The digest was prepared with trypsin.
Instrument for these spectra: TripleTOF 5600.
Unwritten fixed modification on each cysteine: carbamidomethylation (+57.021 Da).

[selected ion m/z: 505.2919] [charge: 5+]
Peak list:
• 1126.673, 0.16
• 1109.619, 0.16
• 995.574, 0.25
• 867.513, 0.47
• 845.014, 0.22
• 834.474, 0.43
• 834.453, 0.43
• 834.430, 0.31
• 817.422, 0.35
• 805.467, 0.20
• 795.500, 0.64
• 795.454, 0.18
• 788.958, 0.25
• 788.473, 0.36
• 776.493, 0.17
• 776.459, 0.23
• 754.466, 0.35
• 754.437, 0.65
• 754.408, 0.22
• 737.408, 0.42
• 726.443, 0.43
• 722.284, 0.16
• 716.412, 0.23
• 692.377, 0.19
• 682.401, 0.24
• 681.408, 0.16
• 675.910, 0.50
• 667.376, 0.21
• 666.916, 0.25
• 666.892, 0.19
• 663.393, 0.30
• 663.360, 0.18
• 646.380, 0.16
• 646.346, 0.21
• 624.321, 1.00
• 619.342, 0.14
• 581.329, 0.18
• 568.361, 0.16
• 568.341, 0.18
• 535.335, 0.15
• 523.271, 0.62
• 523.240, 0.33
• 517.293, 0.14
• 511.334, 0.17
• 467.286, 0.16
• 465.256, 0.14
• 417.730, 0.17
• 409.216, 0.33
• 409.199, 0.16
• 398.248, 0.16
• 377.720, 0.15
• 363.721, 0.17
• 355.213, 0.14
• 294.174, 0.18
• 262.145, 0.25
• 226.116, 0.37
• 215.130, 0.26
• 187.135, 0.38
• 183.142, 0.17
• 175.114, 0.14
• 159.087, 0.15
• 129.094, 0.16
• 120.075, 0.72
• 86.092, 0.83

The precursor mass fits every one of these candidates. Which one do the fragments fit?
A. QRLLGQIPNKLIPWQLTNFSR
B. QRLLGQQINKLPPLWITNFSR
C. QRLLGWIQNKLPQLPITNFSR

Answer: C

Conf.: 99%
What each peak is:
377.720,b_6++
398.248,b_3
409.216,y_3
417.730,y_7++
465.256,y_8-H2O++
511.334,b_4
523.271,y_4
568.361,b_5
624.321,y_5
666.892,b_11-H2O++
675.910,b_11++
726.443,a_6
737.408,y_6
754.437,b_6
788.473,b_13++
817.422,y_7-NH3
834.453,y_7
845.014,b_14++
867.513,b_7
995.574,b_8
1109.619,b_9